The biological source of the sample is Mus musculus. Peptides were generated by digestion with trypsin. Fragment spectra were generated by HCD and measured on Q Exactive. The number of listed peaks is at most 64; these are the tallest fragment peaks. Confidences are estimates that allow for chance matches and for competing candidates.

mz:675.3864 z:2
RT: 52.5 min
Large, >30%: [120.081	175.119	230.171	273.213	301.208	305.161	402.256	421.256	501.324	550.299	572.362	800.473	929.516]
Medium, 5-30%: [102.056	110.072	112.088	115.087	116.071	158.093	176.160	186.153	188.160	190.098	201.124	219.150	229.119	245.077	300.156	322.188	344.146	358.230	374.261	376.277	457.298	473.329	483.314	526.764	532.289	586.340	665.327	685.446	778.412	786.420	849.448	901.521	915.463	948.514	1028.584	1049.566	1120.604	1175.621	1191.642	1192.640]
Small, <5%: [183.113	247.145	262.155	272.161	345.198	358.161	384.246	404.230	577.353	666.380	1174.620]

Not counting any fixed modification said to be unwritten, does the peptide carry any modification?
Yes, a TMT 6/10/11-plex tag on the N-terminus.

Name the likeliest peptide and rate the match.
[TMT6plex]-ATVALDEVFR (firm, 99%)

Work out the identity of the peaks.
y1 (175.12) | y2 (322.19) | y3 (421.26) | y4 (550.30) | y5 (665.33) | y6 (778.41) | y7 (849.45) | y8 (948.51) | y9 (1049.57) | b1 (301.21) | b2 (402.26) | b3 (501.32) | b4 (572.36) | b5 (685.45) | b6 (800.47) | b7 (929.52) | b8 (1028.58) | y1-NH3 (158.09) | y2-NH3 (305.16) | y3-NH3 (404.23) | y4-H2O (532.29) | b2-H2O (384.25) | b3-H2O (483.31) | a1 (273.21) | a2 (374.26) | a3 (473.33) | a7 (901.52) | p-H2O++ (666.38) | TV-H2O internal (183.11) | TV internal (201.12) | VF-CO internal (219.15) | LD internal (229.12) | DE internal (245.08) | VF internal (247.15) | TVA internal (272.16) | ALD internal (300.16) | DEV internal (344.15) | LDE internal (358.16) | immonium E (102.06) | immonium R-NH3 (112.09) | immonium F (120.08) | cleaved tag (230.17)

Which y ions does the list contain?
y1, y2, y3, y4, y5, y6, y7, y8 and y9.